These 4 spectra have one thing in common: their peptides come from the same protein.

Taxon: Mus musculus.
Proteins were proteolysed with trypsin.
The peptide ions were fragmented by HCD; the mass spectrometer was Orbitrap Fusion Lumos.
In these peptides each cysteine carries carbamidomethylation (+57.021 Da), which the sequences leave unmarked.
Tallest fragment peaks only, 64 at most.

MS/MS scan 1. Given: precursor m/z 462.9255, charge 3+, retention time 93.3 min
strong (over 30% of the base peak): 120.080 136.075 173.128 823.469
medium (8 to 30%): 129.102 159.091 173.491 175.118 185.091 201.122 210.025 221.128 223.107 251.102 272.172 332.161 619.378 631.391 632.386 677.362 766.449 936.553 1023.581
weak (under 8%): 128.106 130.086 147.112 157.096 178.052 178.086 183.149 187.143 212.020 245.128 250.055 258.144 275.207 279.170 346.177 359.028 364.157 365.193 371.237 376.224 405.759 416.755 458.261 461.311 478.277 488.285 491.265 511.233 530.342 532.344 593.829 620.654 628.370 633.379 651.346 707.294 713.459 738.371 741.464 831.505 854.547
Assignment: SIYSLGFSASVKK (almost certain, 99%)
Fragment matches: immonium F = 120.080; y_1-H2O = 129.102; y_1-NH3 = 130.086; immonium Y = 136.075; y_1 = 147.112; a_2 = 173.128; b_2 = 201.122; int(YS-CO) = 223.107; int(YS) = 251.102; int(SLG) = 258.144; y_2 = 275.207; b_3-H2O = 346.177; y_4 = 461.311; y_5 = 532.344; y_11^2 = 593.829; y_6 = 619.378; y_7 = 766.449; y_8 = 823.469; y_9 = 936.553; y_10 = 1023.581
Probably mixed in: TKEVIQEWSLTNIKR/4 at m/z 462.01, with y_1 = 175.118; b_4 = 458.261; y_4 = 530.342; y_5 = 631.391; y_7 = 831.505

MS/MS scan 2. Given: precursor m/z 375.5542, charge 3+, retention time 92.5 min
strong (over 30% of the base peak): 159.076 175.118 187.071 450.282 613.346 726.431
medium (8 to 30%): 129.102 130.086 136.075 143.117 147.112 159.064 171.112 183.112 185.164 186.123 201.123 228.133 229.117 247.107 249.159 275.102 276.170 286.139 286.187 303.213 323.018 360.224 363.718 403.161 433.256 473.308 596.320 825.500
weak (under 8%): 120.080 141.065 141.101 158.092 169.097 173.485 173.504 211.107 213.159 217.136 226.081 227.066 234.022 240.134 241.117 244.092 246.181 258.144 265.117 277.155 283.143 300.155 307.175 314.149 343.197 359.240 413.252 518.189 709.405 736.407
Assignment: IDAVLYFKR (almost certain, 99%)
Fragment matches: immonium F = 120.080; immonium Y = 136.075; int(AV-CO) = 143.117; y_1-NH3 = 158.092; int(DA-CO) = 159.076; int(AV) = 171.112; y_1 = 175.118; int(VL-CO) = 185.164; int(DA) = 187.071; a_2 = 201.123; b_2-H2O = 211.107; int(VL) = 213.159; b_2 = 229.117; int(LY-CO) = 249.159; int(FK) = 276.170; int(LY) = 277.155; int(DAV) = 286.139; y_2-NH3 = 286.187; b_3 = 300.155; y_2 = 303.213; y_4^2 = 307.175; y_5^2 = 363.718; y_6^2 = 413.252; y_3-NH3 = 433.256; y_3 = 450.282; y_4-NH3 = 596.320; y_4 = 613.346; y_5-NH3 = 709.405; y_5 = 726.431; y_6 = 825.500

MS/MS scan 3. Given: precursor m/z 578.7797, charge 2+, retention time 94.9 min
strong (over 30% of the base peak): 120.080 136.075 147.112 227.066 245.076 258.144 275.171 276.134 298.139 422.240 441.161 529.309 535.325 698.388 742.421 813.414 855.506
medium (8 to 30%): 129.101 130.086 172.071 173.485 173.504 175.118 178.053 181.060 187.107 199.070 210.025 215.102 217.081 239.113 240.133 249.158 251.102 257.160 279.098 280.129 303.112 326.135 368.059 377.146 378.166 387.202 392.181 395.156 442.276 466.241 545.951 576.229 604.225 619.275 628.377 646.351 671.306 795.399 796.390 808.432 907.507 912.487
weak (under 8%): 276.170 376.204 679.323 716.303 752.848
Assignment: EDVDYIFQK (almost certain, 99%)
Fragment matches: immonium F = 120.080; y_1-H2O = 129.101; y_1-NH3 = 130.086; immonium Y = 136.075; y_1 = 147.112; int(DV-CO) = 187.107; int(DV) = 215.102; a_2 = 217.081; b_2-H2O = 227.066; b_2 = 245.076; int(DY-CO) = 251.102; y_2-H2O = 257.160; y_2-NH3 = 258.144; y_2 = 275.171; int(FQ) = 276.134; int(DY) = 279.098; b_3-H2O = 326.135; int(VDY) = 378.166; int(DYI) = 392.181; y_3 = 422.240; b_4-H2O = 441.161; y_4 = 535.325; b_5-H2O = 604.225; y_5 = 698.388; y_6-H2O = 795.399; y_6-NH3 = 796.390; y_6 = 813.414; y_7 = 912.487

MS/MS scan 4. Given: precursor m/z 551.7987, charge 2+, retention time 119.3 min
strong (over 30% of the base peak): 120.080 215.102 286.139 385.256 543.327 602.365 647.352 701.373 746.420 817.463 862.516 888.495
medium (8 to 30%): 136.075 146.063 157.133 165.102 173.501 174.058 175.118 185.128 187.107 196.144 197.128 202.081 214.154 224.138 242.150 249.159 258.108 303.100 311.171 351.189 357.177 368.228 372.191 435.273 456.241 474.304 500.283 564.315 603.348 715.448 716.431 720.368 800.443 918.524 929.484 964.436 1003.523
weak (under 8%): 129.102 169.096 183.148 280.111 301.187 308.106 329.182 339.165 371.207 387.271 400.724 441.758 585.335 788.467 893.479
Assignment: VDAAVFDPLR (almost certain, 99%)
Fragment matches: immonium F = 120.080; y_1 = 175.118; a_2 = 187.107; b_2 = 215.102; int(DAA) = 258.108; b_3 = 286.139; a_4 = 329.182; b_4-H2O = 339.165; b_4 = 357.177; y_3-NH3 = 368.228; y_3 = 385.256; b_5 = 456.241; y_4 = 500.283; y_5 = 647.352; y_6 = 746.420; y_7 = 817.463; y_8 = 888.495; y_9 = 1003.523
Probably mixed in: QIFIQSVIR/2 at m/z 552.33, with b_2 = 242.150; y_3 = 387.271; y_4 = 474.304; y_5 = 602.365; y_6 = 715.448; y_7 = 862.516

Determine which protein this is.
Macrophage metalloelastase (Mmp12, P34960).

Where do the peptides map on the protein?
EDVDYIFQK (132-140), SIYSLGFSASVKK (371-383), VDAAVFDPLR (384-393), IDAVLYFKR (433-441).

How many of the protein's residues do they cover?
They cover 41 of 473 residues (9%).